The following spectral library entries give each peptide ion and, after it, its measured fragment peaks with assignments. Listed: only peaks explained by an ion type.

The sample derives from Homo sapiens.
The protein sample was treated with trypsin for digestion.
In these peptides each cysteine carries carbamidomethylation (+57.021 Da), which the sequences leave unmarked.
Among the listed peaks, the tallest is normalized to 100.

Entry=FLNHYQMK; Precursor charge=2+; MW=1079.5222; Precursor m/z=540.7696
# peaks
[84.04,6%] <immonium Q-17>
[84.08,26%] <immonium K-17>
[86.10,36%] <immonium L/I>
[87.06,4%] <immonium N>
[101.07,5%] <immonium Q>
[104.05,13%] <immonium M>
[110.07,18%] <immonium H>
[120.08,100%] <immonium F>
[129.10,40%] <y_1-18>
[130.09,16%] <y_1-17>
[136.08,10%] <immonium Y>
[147.11,25%] <y_1>
[224.11,4%] <int. NH-28>
[228.13,3%] <int. LN>
[233.16,64%] <a_2>
[252.11,12%] <int. NH>
[261.16,13%] <b_2>
[278.15,16%] <y_2>
[292.13,6%] <int. YQ>
[301.13,4%] <int. HY>
[353.67,10%] <y_5(2+)>
[388.20,6%] <y_3-18>
[389.18,5%] <y_3-17>
[402.18,5%] <y_6-17(2+)>
[406.21,7%] <y_3>
[410.69,14%] <y_6(2+)>
[415.17,9%] <int. NHY>
[458.72,6%] <y_7-17(2+)>
[467.23,10%] <y_7(2+)>
[484.26,6%] <a_4>
[512.26,5%] <b_4>
[532.25,6%] <prec-17(2+)>
[543.23,9%] <int. NHYQ>
[569.27,20%] <y_4>
[675.33,7%] <b_5>
[706.33,16%] <y_5>
[820.38,28%] <y_6>
[933.45,5%] <y_7>
[934.42,4%] <b_7>
Posterior probability: 99%

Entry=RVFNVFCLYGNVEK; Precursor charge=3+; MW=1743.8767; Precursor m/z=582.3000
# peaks
[120.08,100%] <b_2-17(2+)>
[129.10,13%] <y_1-18>
[130.09,3%] <y_1-17>
[133.04,4%] <immonium C(cam)>
[136.08,6%] <immonium Y>
[147.11,5%] <y_1>
[239.15,2%] <b_2-17>
[258.14,8%] <y_2-18>
[335.13,2%] <int. YGN>
[517.29,9%] <b_4>
[546.29,6%] <y_5>
[588.36,7%] <a_5>
[616.36,15%] <b_5>
[709.35,8%] <y_6>
[763.42,6%] <b_6>
[822.43,6%] <y_7>
[923.46,3%] <b_7>
[982.46,5%] <y_8>
Posterior probability: 99%